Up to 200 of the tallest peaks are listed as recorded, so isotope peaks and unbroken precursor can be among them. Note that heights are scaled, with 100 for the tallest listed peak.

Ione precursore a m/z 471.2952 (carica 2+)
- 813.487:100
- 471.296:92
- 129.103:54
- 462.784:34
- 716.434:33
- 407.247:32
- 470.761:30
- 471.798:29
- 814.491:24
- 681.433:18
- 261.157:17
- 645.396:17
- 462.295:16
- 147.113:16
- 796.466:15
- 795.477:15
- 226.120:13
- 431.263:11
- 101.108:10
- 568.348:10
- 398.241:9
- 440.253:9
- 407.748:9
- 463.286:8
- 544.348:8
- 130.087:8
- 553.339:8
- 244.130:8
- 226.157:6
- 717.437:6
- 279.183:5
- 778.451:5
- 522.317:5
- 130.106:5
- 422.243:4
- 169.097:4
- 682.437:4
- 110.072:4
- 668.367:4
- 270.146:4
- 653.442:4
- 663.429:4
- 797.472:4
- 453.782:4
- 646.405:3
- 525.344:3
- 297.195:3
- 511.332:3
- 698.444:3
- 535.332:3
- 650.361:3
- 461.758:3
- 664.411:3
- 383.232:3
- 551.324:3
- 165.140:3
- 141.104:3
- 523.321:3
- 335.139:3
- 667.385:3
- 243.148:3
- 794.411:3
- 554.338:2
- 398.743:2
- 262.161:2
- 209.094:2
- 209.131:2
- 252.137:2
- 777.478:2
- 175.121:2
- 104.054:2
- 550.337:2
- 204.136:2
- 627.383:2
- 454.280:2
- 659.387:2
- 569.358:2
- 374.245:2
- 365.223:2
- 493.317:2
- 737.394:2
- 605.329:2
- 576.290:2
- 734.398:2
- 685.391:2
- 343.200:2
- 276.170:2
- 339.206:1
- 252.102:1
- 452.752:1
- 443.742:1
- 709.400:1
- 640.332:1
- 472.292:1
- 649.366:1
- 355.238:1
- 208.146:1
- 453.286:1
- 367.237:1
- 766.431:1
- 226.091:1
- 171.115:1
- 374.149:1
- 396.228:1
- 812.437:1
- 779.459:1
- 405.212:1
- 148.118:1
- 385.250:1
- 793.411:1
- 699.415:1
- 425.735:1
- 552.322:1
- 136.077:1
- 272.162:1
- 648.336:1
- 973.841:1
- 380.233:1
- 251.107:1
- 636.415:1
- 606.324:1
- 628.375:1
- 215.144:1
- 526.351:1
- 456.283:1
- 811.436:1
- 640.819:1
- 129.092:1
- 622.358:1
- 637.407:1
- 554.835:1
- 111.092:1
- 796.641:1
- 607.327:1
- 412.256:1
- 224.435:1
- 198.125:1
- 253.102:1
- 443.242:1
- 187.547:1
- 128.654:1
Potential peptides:
  KPATLGINK [99%]
Chemical formula: C42H76N12O12
Calculated mass: 940.5706 Da
Error: +5.6 ppm
Matched intensity: 78%
Species: Methanococcus maripaludis
Precursor neutral mass: 940.576 Da
Order not shown by the fragments: none
Ion assignments: 147.113 is y_1, 261.157 is y_2, 374.245 is y_3, 431.263 is y_4, 544.348 is y_5, 645.396 is y_6, 716.434 is y_7, 813.487 is y_8, 407.247 is y_8++, 226.157 is b_2, 297.195 is b_3, 398.241 is b_4, 511.332 is b_5, 568.348 is b_6, 681.433 is b_7, 795.477 is b_8, 129.103 is y_1-H2O, 130.087 is y_1-NH3, 243.148 is y_2-H2O, 244.130 is y_2-NH3, 627.383 is y_6-H2O, 628.375 is y_6-NH3, 796.466 is y_8-NH3, 208.146 is b_2-H2O, 209.131 is b_2-NH3, 279.183 is b_3-H2O, 380.233 is b_4-H2O, 493.317 is b_5-H2O, 550.337 is b_6-H2O, 551.324 is b_6-NH3, 664.411 is b_7-NH3, 778.451 is b_8-NH3, 101.108 is a_1, 653.442 is a_7, 462.784 is precursor-NH3++, 471.296 is precursor++, 141.104 is int. PA-CO, 169.097 is int. PA, 171.115 is int. LG, 252.137 is int. PAT-H2O, 270.146 is int. PAT, 272.162 is int. TLG, 343.200 is int. ATLG, 383.232 is int. PATL, 385.250 is int. TLGI, 440.253 is int. PATLG, 553.339 is int. PATLGI, 130.106 is y_1-H2O isotope, 148.118 is y_1 isotope, 262.161 is y_2 isotope, 407.748 is y_8++ isotope, 463.286 is precursor-NH3++ isotope, 471.798 is precursor++ isotope, 552.322 is b_6-NH3 isotope, 554.338 is int. PATLGI isotope, 646.405 is y_6 isotope, 682.437 is b_7 isotope, 717.437 is y_7 isotope, 779.459 is b_8-NH3 isotope, 797.472 is y_8-NH3 isotope, 814.491 is y_8 isotope

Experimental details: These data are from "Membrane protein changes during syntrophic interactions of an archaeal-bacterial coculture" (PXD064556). The study's record names Nitratidesulfovibrio vulgaris str. Hildenborough and Methanococcus maripaludis S2. Sample details: material: whole cells; medium: CCMA medium, anaerobic, 37 °C; time: stationary phase. Peptides were generated by digestion with trypsin. The mass spectrometer used was Orbitrap Exploris 480, with HCD as the fragmentation method.